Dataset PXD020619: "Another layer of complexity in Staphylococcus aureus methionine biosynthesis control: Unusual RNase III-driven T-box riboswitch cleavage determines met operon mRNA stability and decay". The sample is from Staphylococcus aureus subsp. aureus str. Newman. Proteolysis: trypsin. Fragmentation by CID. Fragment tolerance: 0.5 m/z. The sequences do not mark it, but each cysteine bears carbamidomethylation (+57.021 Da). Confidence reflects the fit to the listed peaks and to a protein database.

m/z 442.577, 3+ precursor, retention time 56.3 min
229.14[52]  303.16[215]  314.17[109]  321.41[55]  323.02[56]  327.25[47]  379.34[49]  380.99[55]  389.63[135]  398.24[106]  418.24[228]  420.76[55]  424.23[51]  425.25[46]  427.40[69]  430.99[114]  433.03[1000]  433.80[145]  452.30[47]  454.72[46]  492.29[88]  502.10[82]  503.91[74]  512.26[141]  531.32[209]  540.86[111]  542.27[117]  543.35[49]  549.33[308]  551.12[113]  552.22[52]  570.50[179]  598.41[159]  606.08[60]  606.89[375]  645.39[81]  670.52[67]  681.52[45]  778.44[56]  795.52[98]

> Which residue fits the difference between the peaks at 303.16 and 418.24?
A gap of 115.08 fits aspartate (D), residue mass 115.03.

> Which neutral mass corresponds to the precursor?
With 1.00728 as the proton mass, (m/z − 1.00728) × 3 = 1324.709 Da.

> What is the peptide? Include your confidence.
LDKPNLNIDQR (99%)

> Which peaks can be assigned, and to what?
229.14 b(2), 303.16 y(2), 314.17 y(5)-H2O++, 398.24 b(7)++, 418.24 y(3), 454.72 b(8)++, 512.26 b(9)++, 531.32 y(4), 549.33 y(9)++, 606.89 y(10)++, 645.39 y(5), 681.52 b(6), 778.44 b(7)-NH3, 795.52 b(7)